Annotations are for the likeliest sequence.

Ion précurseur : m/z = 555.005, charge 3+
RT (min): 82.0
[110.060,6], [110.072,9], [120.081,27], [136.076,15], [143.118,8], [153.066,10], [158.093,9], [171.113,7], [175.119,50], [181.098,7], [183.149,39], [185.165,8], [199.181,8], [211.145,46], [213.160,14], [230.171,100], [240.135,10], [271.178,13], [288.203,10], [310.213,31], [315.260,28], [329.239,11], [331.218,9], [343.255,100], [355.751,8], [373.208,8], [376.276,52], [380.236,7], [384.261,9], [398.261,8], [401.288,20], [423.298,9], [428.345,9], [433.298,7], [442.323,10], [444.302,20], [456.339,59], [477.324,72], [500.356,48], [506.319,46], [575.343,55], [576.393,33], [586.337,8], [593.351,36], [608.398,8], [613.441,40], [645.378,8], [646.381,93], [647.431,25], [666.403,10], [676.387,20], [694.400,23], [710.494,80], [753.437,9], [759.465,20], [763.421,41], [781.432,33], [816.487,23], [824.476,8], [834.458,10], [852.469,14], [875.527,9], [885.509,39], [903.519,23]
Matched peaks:
* 175.119 = y1
* 288.203 = y2
* 401.288 = y3
* 500.356 = y4
* 613.441 = y5
* 710.494 = y6
* 355.751 = y6^2
* 343.255 = b1
* 506.319 = b2
* 593.351 = b3
* 694.400 = b4
* 781.432 = b5
* 852.469 = b6
* 158.093 = y1-NH3
* 271.178 = y2-NH3
* 384.261 = y3-NH3
* 575.343 = b3-H2O
* 676.387 = b4-H2O
* 763.421 = b5-H2O
* 834.458 = b6-H2O
* 315.260 = a1
* 666.403 = a4
* 753.437 = a5
* 824.476 = a6
* 183.149 = PL-CO internal
* 185.165 = LV-CO internal
* 211.145 = PL internal
* 213.160 = LV internal
* 310.213 = PLV internal
* 423.298 = PLVL internal
* 136.076 = imm. Y
* 230.171 = tag ion
ID: [TMT6plex]-LYSTSATPLVLLR (prob. 0.99)
Molecular formula: C74[13C]4H132N17[15N]O21
Monoisotopic mass: 1661.9919 Da
Intensity explained: 60%
Cleavages seen: 12 of 12
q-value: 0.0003
Residues whose order the peaks leave open: none
Another precursor seems to contribute: [TMT6plex]-TLMALGSLAVTK[TMT6plex]/3 at m/z 555.01, with y1 376.276, b2 444.302, y2 477.324, y3 576.393, b4 646.381, y4 647.431, b5 759.465, b6 816.487, b7 903.519

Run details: Sample species: Mus musculus. Experimental condition: material: skeletal muscle. The proteins underwent trypsin digestion. Analysis was carried out on Q Exactive HF.